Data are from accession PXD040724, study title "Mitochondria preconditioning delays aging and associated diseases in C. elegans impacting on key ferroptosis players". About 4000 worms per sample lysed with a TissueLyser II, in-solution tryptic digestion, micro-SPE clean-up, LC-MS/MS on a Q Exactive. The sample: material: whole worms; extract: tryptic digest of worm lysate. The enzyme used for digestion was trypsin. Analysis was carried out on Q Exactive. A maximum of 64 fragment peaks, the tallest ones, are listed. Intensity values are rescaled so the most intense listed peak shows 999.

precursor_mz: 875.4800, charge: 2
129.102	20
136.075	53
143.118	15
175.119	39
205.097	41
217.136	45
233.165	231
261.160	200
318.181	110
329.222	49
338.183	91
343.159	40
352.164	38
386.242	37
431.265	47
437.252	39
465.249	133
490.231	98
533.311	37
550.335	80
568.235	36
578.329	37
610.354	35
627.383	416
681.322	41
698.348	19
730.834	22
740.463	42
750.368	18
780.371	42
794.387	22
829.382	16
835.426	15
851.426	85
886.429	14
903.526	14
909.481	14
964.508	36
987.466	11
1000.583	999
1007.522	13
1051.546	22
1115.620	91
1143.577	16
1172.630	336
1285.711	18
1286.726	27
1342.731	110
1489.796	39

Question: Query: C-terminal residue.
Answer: Residue: arginine (R).

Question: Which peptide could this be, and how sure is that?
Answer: FLFGIGDPYIPELIR (prob. 99%)

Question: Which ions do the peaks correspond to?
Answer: 136.075 [immonium Y], 175.119 [y1+], 205.097 [FG internal], 233.165 [a2+], 261.160 [b2+], 318.181 [LFG internal], 343.159 [GIGD internal], 431.265 [LFGI internal], 437.252 [a4+], 465.249 [b4+], 550.335 [a5+], 578.329 [b5+], 610.354 [y5-NH3+], 627.383 [y5+], 740.463 [y6+], 750.368 [b7+], 903.526 [y7+], 1000.583 [y8+], 1115.620 [y9+], 1172.630 [y10+], 1285.711 [y11+], 1342.731 [y12+], 1489.796 [y13+]

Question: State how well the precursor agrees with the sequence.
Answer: Since the calculated m/z is 875.4823, the error works out to -2.7 ppm.

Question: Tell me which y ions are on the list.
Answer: y1, y5, y6, y7, y8, y9, y10, y11, y12 and y13.

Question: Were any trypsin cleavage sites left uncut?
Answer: Missed sites: 0.